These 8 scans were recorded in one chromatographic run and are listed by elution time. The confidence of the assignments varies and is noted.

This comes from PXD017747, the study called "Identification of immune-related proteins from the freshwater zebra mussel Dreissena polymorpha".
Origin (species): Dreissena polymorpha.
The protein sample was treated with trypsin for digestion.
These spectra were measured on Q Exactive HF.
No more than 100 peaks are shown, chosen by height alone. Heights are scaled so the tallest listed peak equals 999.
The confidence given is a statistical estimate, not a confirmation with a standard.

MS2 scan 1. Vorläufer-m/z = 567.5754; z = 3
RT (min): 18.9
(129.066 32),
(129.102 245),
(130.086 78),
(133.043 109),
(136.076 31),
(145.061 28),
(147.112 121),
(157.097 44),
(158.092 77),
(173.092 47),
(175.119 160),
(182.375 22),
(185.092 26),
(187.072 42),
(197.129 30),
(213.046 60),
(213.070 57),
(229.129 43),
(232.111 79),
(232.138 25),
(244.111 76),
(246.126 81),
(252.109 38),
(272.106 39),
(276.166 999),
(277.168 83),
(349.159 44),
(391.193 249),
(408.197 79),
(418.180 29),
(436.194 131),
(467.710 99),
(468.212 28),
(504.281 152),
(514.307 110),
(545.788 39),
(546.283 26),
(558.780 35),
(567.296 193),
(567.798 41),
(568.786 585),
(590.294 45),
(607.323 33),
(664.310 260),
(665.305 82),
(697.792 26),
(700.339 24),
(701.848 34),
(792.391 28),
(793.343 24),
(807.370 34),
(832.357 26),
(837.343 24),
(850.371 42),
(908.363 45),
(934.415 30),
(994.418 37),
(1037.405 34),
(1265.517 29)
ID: SPNHPC(pam)GSGEC(cam)IDTR (0.75)
Peak assignments: 175.119 y1, 276.166 y2, 391.193 y3, 504.281 y4, 664.310 y5, 793.343 y6, 850.371 y7, 994.418 y9, 1265.517 y11, 185.092 b2, 436.194 b4, 908.363 b9, 1037.405 b10, 158.092 y1-17, 832.357 y7-18, 418.180 b4-18, 157.097 a2, 408.197 a4, 145.061 int GS, 187.072 int GE, 244.111 int PC(pam)-28, 252.109 int NH, 272.106 int PC(pam), 349.159 int PNH, 133.043 imm C(cam), 277.168 y2 M+1

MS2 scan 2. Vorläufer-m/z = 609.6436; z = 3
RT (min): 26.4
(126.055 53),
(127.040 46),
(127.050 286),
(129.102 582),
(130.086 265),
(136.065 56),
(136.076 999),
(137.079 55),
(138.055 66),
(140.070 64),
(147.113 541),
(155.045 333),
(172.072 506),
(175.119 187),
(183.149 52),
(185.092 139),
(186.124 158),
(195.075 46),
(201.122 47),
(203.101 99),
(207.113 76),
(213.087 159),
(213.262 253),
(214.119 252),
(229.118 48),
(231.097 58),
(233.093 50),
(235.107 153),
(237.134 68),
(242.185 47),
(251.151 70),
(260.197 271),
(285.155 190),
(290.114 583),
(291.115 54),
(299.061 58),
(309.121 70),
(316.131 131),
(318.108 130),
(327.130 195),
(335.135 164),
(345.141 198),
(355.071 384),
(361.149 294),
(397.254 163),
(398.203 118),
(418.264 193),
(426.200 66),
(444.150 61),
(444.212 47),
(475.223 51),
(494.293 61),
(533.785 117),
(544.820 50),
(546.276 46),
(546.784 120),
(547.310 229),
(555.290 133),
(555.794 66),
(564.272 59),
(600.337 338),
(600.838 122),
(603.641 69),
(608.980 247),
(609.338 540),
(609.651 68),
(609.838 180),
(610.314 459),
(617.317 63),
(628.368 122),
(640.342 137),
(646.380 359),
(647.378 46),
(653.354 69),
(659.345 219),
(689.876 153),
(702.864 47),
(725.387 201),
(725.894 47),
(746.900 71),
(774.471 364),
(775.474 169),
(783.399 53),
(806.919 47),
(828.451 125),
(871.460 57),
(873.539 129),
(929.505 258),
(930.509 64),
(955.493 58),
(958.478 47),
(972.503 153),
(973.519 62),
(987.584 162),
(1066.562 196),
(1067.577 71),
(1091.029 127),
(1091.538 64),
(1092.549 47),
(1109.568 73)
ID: no peptide assigned

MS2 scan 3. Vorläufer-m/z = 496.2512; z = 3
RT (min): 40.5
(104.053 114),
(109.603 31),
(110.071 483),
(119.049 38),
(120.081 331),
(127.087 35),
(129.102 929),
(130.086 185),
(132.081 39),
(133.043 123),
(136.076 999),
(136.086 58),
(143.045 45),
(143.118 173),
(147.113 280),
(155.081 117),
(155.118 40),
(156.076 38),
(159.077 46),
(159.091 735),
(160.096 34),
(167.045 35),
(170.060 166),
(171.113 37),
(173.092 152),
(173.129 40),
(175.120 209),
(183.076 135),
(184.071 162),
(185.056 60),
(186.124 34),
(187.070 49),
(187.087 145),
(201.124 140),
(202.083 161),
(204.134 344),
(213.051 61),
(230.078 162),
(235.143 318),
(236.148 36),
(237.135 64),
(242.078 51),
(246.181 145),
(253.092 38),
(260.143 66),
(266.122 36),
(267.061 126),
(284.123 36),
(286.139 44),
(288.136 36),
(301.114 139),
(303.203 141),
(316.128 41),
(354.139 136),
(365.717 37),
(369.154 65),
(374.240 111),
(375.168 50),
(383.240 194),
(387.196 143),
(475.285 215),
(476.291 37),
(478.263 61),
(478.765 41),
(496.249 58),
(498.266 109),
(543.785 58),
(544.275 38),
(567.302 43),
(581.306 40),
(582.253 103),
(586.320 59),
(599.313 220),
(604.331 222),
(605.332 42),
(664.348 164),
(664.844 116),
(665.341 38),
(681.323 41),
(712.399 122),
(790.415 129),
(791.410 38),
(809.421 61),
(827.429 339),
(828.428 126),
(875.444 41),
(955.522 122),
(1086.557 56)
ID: NDAVMKDITDHVK isolated at M+1 (0.99)
Peak assignments: 147.113 y1, 246.181 y2, 383.240 y3, 498.266 y4, 599.313 y5, 712.399 y6, 827.429 y7, 955.522 y8, 478.263 y8^2, 1086.557 y9, 543.785 y9^2, 230.078 b2, 301.114 b3, 129.102 y1-18, 130.086 y1-17, 581.306 y5-18, 809.421 y7-18, 213.051 b2-17, 202.083 a2, 286.139 int DAV, 354.139 int TDH, 375.168 int MKD, 104.053 imm M, 110.071 imm H, 478.765 y8^2 M+1, 828.428 y7 M+1

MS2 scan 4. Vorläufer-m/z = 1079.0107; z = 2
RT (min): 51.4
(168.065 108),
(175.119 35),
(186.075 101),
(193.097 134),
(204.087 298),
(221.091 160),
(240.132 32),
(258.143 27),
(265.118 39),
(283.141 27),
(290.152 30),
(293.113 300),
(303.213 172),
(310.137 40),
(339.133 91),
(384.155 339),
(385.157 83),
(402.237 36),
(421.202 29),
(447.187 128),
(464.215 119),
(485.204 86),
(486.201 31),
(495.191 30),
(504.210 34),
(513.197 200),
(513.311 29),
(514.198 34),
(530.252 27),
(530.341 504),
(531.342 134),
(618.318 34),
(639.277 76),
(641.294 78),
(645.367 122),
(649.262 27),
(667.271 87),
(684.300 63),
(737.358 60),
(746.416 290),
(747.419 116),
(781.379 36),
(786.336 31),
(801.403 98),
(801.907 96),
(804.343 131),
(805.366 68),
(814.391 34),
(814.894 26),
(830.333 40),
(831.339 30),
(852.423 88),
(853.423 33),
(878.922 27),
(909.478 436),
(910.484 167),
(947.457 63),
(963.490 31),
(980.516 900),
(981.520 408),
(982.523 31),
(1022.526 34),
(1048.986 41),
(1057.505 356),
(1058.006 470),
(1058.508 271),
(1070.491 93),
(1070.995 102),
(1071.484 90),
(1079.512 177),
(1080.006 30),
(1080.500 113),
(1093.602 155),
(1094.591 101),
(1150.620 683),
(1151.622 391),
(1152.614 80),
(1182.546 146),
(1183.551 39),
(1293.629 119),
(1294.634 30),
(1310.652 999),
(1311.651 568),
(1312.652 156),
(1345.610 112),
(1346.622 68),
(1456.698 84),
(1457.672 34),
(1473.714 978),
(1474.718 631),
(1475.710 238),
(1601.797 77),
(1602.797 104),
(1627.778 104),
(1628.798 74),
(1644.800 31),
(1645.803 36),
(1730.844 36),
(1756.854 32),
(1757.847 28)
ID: GYYEK(carb)YC(cam)GIAYTDQVRK (0.90)
Peak assignments: 303.213 y2, 530.341 y4, 645.367 y5, 746.416 y6, 909.478 y7, 980.516 y8, 1093.602 y9, 1150.620 y10, 1310.652 y11, 1473.714 y12, 737.358 y12^2, 221.091 b2, 384.155 b3, 513.197 b4, 684.300 b5, 513.311 y4-17, 963.490 y8-17, 1293.629 y11-17, 1456.698 y12-17, 1627.778 y13-17, 814.391 y13-17^2, 878.922 y14-17^2, 495.191 b4-18, 667.271 b5-17, 830.333 b6-17, 193.097 a2, 485.204 a4, 1070.491 p-17^2, 265.118 int YT, 293.113 int YE, 464.215 int YEK(carb), 385.157 b3 M+1, 514.198 b4 M+1, 531.342 y4 M+1, 747.419 y6 M+1, 814.894 y13-17^2 M+1, 831.339 b6-17 M+1, 910.484 y7 M+1, 981.520 y8 M+1, 982.523 y8 M+2, 1070.995 p-17^2 M+1, 1151.622 y10 M+1, 1294.634 y11-17 M+1, 1311.651 y11 M+1, 1312.652 y11 M+2, 1474.718 y12 M+1, 1475.710 y12 M+2

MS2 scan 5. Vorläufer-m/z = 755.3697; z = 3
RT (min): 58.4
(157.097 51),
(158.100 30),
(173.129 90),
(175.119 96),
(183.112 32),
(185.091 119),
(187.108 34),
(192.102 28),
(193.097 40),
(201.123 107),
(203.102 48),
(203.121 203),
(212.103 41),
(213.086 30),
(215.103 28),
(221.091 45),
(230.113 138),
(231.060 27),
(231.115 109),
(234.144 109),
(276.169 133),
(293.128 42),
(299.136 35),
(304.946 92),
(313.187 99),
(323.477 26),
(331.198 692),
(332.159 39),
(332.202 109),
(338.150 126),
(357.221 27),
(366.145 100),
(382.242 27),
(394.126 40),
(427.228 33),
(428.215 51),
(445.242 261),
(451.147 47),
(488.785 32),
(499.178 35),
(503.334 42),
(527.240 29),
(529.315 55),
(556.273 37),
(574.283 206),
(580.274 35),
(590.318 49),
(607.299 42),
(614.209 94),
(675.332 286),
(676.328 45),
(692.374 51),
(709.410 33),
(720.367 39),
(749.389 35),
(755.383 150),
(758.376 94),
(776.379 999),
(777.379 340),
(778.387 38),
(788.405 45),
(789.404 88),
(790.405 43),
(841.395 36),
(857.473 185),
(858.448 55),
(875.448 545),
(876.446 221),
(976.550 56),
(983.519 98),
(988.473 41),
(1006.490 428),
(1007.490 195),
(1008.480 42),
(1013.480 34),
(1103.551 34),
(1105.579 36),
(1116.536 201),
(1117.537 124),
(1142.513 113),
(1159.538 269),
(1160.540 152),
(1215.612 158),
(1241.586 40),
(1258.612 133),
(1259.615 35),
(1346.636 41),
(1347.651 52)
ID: FKVK(carb)YGYDDVMVTTENPSK (0.85)
Peak assignments: 234.144 y2, 331.198 y3, 445.242 y4, 574.283 y5, 675.332 y6, 776.379 y7, 875.448 y8, 1006.490 y9, 276.169 b2, 709.410 b5, 1159.538 b9, 580.274 b9^2, 1258.612 b10, 313.187 y3-18, 157.097 y3-18^2, 427.228 y4-18, 428.215 y4-17, 556.273 y5-18, 758.376 y7-18, 988.473 y9-18, 529.315 b4-17, 692.374 b5-17, 749.389 b6-17, 1142.513 b9-17, 1241.586 b10-17, 173.129 int VT-28, 183.112 int VT-18, 185.091 int PS, 187.108 int DV-28, 193.097 int YG-28, 201.123 int VT, 203.102 int TT, 203.121 int VM-28, 212.103 int NP, 215.103 int DV, 221.091 int YG, 231.060 int DD, 231.115 int VM, 299.136 int NPS, 394.126 int YDD, 451.147 int GYDD, 332.202 y3 M+1, 777.379 y7 M+1, 778.387 y7 M+2, 876.446 y8 M+1, 1007.490 y9 M+1, 1160.540 b9 M+1, 1259.615 b10 M+1

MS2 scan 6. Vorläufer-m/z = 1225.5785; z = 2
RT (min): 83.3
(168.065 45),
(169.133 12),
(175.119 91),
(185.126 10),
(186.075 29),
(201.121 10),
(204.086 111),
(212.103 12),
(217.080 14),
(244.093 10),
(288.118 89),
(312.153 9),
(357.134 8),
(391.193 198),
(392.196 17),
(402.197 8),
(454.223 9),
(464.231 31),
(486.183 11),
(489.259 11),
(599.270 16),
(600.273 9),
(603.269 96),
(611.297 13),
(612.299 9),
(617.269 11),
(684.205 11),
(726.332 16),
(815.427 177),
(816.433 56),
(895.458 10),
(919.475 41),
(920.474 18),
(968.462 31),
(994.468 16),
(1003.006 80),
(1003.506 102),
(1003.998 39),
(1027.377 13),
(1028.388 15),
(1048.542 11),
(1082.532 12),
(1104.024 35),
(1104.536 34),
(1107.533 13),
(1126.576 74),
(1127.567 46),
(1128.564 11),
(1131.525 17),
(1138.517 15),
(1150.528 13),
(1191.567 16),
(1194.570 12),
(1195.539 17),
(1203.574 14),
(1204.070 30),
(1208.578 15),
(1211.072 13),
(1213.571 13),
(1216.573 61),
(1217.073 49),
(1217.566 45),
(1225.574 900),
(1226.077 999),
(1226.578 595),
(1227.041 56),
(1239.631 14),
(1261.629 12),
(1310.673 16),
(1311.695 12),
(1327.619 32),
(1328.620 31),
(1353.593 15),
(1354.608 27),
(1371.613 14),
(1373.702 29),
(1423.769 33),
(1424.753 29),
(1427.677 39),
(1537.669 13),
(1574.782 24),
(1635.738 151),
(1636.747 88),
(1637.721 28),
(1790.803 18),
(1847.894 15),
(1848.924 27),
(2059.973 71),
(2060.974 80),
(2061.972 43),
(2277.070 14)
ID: GGESDSETIELALPVDLVPDSER + a sodium ion in place of a proton (+21.982 Da) (site open) (0.40)
Peak assignments: 175.119 y1, 391.193 y3, 603.269 y5, 815.427 y7, 1126.576 y10, 1239.631 y11, 1310.673 y12, 1423.769 y13, 1574.782 y14, 1003.006 y18^2, 1104.024 y20^2, 244.093 b3, 1027.377 b10, 1635.738 b16, 1847.894 b18, 2059.973 b20, 1216.573 p-18^2, 1225.574 p^2, 185.126 int LA, 217.080 int ES, 312.153 int PVD, 392.196 y3 M+1, 816.433 y7 M+1, 1003.506 y18^2 M+1, 1028.388 b10 M+1, 1217.073 p-18^2 M+1, 1217.566 p-18^2 M+2, 1226.077 p^2 M+1, 1226.578 p^2 M+2, 1636.747 b16 M+1, 2060.974 b20 M+1, 2061.972 b20 M+2

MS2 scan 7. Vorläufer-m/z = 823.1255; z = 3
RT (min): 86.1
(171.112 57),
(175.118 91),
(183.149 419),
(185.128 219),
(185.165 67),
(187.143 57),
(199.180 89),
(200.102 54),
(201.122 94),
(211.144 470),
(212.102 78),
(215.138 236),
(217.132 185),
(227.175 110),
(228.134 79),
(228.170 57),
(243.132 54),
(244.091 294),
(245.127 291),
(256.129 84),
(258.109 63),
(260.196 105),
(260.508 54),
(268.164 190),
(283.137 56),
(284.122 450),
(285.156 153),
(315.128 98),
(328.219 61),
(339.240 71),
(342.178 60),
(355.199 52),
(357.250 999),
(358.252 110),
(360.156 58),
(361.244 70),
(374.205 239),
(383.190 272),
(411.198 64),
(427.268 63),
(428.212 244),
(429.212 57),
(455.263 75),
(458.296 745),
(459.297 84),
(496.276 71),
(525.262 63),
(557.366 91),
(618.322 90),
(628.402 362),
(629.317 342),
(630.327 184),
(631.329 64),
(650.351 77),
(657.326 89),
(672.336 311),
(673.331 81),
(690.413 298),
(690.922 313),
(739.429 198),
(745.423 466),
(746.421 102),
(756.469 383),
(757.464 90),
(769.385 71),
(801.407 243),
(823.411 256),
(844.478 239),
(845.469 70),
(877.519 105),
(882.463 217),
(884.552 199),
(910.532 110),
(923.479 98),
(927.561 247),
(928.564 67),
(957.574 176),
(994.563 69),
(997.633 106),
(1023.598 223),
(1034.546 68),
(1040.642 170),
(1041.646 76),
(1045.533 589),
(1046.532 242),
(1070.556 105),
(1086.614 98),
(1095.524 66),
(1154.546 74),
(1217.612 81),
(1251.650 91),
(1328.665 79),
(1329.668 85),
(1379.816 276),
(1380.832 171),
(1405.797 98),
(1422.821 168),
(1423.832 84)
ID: LAQDPFPLYPGEVLK(carb)QAVTPLK (0.90)
Peak assignments: 260.196 y2, 357.250 y3, 458.296 y4, 557.366 y5, 628.402 y6, 756.469 y7, 927.561 y8, 1040.642 y9, 1422.821 y13, 185.128 b2, 428.212 b4, 525.262 b5, 672.336 b6, 769.385 b7, 882.463 b8, 1045.533 b9, 1328.665 b12, 339.240 y3-18, 739.429 y7-17, 910.532 y8-17, 1405.797 y13-17, 284.122 int PGE, 315.128 int AQD, 342.178 int PFP, 360.156 int DPF, 374.205 int PLY, 383.190 int PGEV, 455.263 int PFPL, 496.276 int PGEVL, 657.326 int PLYPGE, 358.252 y3 M+1, 429.212 b4 M+1, 459.297 y4 M+1, 928.564 y8 M+1, 1041.646 y9 M+1, 1046.532 b9 M+1, 1329.668 b12 M+1, 1423.832 y13 M+1

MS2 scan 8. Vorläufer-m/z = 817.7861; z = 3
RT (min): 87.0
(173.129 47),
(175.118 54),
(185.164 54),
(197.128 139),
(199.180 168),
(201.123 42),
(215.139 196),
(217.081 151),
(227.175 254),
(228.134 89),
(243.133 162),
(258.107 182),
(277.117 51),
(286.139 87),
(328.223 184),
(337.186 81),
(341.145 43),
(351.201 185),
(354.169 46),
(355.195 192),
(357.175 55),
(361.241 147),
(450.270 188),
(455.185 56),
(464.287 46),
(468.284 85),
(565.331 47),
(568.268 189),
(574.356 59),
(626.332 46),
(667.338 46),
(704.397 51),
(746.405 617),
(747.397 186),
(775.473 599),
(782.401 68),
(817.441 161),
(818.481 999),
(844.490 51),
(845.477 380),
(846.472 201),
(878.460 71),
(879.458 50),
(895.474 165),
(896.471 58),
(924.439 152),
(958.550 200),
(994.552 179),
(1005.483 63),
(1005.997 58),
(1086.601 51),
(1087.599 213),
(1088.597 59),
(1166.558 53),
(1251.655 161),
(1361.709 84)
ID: LLTPENNIVQEIEIVGN(deam)NVTLK (0.90)
Peak assignments: 361.241 y3, 574.356 y5, 746.405 y7, 845.477 y8, 958.550 y9, 1087.599 y10, 227.175 b2, 328.223 b3, 782.401 b7, 895.474 b8, 994.552 b9, 1251.655 b11, 878.460 b8-17, 199.180 a2, 173.129 int VT-28, 197.128 int LT-18, 201.123 int VT, 215.139 int LT, 228.134 int NI, 243.133 int EI, 258.107 int QE, 341.145 int PEN, 357.175 int VQE, 455.185 int PENN, 568.268 int PENNI, 667.338 int PENNIV, 879.458 b8-17 M+1, 896.471 b8 M+1, 1088.597 y10 M+1